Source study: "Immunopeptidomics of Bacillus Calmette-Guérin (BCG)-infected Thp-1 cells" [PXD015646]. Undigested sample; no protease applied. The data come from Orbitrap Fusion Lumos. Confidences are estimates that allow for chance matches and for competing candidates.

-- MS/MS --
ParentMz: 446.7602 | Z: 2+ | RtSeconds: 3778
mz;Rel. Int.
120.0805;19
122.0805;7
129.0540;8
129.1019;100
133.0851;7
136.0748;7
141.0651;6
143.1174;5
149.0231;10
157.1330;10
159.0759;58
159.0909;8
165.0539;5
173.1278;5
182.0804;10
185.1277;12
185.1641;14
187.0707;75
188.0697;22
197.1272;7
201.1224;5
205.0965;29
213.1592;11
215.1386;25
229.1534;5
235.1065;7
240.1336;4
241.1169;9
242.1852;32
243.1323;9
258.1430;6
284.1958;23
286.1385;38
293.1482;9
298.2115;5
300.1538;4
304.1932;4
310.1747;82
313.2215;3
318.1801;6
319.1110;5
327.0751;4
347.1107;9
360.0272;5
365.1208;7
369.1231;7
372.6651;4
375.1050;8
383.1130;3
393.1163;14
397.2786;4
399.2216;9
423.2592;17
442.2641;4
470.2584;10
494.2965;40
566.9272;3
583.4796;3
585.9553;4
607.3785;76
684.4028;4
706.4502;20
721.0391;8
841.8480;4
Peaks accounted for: imm(Y) at 136.0748, LA-CO internal at 157.1330, a2 at 159.0759, y1 at 182.0804, LA internal at 185.1277, VL-CO internal at 185.1641, b2 at 187.0707, VL internal at 213.1592, IK internal at 242.1852, a3 at 258.1430, AVL internal at 284.1958, b3 at 286.1385, y2-NH3 at 293.1482, LAI internal at 298.2115, y5 2+ at 304.1932, y2 at 310.1747, AIK internal at 313.2215, VLAI internal at 397.2786, b4 at 399.2216, y3 at 423.2592, a5 at 442.2641, b5 at 470.2584, y4 at 494.2965, y5 at 607.3785, y6 at 706.4502
Top candidate: DAVLAIKY
Confidence: 0.99
Alternative assignments: none in contention
Formula: C42H69N9O12 | Mass error: -0.8 ppm | Cleavages seen: 6 of 7 | From protein: T-complex protein 1 subunit alpha (TCP1, P17987) | Position in protein: 174-181 | Observed mass: 891.506 Da